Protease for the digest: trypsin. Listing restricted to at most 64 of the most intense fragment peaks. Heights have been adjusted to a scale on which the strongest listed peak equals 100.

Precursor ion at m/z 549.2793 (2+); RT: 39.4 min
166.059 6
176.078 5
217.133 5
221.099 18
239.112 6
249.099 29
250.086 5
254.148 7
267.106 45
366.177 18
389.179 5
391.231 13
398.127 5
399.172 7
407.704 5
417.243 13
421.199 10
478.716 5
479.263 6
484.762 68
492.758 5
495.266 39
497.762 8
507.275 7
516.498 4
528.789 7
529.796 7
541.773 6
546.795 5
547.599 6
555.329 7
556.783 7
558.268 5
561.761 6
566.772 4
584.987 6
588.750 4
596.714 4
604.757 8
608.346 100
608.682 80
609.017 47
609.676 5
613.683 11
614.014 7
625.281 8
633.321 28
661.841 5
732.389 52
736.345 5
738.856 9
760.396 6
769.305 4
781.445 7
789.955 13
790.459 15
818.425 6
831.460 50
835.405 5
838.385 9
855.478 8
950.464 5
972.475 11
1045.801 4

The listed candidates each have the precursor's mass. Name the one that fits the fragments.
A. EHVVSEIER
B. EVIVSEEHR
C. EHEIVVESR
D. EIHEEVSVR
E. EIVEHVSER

A.

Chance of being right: 0.99
Ions assigned:
mz,ion
239.112,a2
249.099,b2-H2O
267.106,b2
366.177,b3
417.243,y3
484.762,y8++
633.321,y5
732.389,y6
831.460,y7